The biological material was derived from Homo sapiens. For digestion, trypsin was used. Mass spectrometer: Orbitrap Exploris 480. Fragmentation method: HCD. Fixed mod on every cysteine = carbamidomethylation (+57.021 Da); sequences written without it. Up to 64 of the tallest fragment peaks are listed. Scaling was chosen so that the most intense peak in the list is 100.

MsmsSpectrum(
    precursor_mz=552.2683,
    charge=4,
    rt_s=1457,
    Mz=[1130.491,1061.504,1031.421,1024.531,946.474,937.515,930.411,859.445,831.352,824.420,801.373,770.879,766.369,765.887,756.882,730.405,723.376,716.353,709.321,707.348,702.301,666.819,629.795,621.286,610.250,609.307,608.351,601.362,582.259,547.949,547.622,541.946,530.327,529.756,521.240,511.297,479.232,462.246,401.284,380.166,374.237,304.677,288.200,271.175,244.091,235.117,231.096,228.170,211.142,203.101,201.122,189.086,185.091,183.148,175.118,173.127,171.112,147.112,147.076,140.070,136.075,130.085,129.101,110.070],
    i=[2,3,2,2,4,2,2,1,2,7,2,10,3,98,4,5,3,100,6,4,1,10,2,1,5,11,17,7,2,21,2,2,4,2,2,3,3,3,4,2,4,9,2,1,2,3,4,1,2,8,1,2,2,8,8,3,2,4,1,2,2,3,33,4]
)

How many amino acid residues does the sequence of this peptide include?
It has 21 residues.

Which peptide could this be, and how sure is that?
TENQHVPTTSSSLTDPHAGVK (99%)

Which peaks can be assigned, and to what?
110.070 is imm(H), 129.101 is y1-H2O, 130.085 is y1-NH3, 147.112 is y1, 203.101 is a2, 228.170 is y2-H2O, 231.096 is b2, 304.677 is y6++, 374.237 is y4, 511.297 is y5, 582.259 is a5, 608.351 is y6, 610.250 is b5, 709.321 is b6, 723.376 is y7, 824.420 is y8, 937.515 is y9, 1024.531 is y10

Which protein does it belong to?
Cyclin-dependent kinase 13 (CDK13, Q14004), residues 1279 to 1299.

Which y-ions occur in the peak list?
y1, y4, y5, y6, y7, y8, y9 and y10.

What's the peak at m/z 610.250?
At m/z 610.250 the ion is b5, which denotes the first 5 residues (TENQH), charge 1+.

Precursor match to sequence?
Compared with the calculated m/z (552.2738), the error amounts to -10.0 ppm.